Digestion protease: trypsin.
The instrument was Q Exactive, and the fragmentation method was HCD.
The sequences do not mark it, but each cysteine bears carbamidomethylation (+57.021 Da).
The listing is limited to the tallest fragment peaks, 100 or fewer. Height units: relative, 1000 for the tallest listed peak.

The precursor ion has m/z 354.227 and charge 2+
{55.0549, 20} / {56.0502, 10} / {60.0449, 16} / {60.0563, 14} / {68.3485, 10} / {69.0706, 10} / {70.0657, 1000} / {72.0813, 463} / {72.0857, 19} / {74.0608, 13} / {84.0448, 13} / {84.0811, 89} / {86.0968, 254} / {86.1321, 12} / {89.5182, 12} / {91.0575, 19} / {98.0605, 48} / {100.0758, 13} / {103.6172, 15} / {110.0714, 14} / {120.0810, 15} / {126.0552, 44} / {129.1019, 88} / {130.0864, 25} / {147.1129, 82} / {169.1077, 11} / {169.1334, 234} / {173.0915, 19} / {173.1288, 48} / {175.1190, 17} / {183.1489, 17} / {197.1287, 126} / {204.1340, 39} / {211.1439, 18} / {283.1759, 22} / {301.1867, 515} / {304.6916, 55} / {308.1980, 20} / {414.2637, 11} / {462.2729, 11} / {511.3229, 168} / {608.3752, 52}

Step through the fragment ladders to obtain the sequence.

Precursor: m/z 354.227; charge: 2+; neutral mass: 706.439 Da.

y series, read from the C-terminus, starting from water plus a proton (19.018):
y1 147.1129: +128.0951 = K
y2 204.1340: +57.0211 = G
y3 301.1867: +97.0527 = P
y5 511.3229: +210.1362 = a gap that may be L/I + P (this step gives no order)
y6 608.3752: +97.0523 = P
Delta mass, final y ion to intact peptide (MH+): 99.07 = V

Result: VP[gap 210.1362]PGK, incomplete where a mass is shown.

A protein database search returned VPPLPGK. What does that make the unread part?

PL accounts for the 210.1362 gap (calc. 210.137).
Peptide mass: 706.438 Da (calculated).

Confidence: almost certain
Marked peaks:
70.07  P immonium
301.19  y(3)
72.08  V immonium
86.10  L/I immonium
169.13  a(2)
511.32  y(5)
197.13  b(2)
84.08  K-NH3 immonium
129.10  y(1)-H2O
147.11  y(1)
304.69  y(6)^2+
608.38  y(6)
204.13  y(2)
130.09  y(1)-NH3
283.18  y(3)-H2O
308.20  internal-PPL
211.14  internal-PL
183.15  internal-PL-CO
462.27  internal-PPLPG